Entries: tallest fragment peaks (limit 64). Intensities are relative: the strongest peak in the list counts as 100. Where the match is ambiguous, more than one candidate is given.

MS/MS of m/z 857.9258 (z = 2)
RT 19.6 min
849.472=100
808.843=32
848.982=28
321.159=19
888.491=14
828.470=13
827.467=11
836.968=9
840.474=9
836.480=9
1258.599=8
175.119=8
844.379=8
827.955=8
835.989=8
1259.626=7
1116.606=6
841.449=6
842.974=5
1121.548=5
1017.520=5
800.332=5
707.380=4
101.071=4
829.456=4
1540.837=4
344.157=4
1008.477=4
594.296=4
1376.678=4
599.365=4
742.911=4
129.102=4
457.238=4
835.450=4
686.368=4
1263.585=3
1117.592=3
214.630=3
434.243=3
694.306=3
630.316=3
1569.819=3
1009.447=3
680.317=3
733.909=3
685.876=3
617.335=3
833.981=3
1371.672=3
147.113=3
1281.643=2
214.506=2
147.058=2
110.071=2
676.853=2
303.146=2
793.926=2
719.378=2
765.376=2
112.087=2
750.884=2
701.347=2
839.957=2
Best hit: NTQLHLQDETTIC[Propionamide]K (90%)
Calculated mass: 1713.8356 Da
Matched intensity: 19%
Source protein: methylmalonyl-CoA mutase (Amuc_1983, B2UNS8)
Position in protein: 376-389
Order not fixed by the main ion series: N1-Q3, E9-T11
Assigned peaks: [(101.071, "immonium Q"), (110.071, "immonium H"), (129.102, "y1-H2O"), (147.113, "y1"), (303.146, "y2-H2O"), (321.159, "y2"), (344.157, "b3"), (434.243, "y3"), (457.238, "b4"), (594.296, "b5"), (707.380, "b6"), (765.376, "y6"), (835.450, "b7"), (1008.477, "y8"), (1121.548, "y9"), (1258.599, "y10"), (1263.585, "b11-H2O"), (1371.672, "y11"), (1376.678, "b12-H2O")]

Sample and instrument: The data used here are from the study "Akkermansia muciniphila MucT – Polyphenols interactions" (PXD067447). Species: Akkermansia muciniphila ATCC BAA-835. Conditions of this sample: strain: MucT (ATCC BAA-835); material: cells; medium: basal medium; treatment: vehicle control; time: 21 h. The enzyme used for digestion was trypsin. Instrument = Orbitrap Exploris 480; fragmentation = HCD.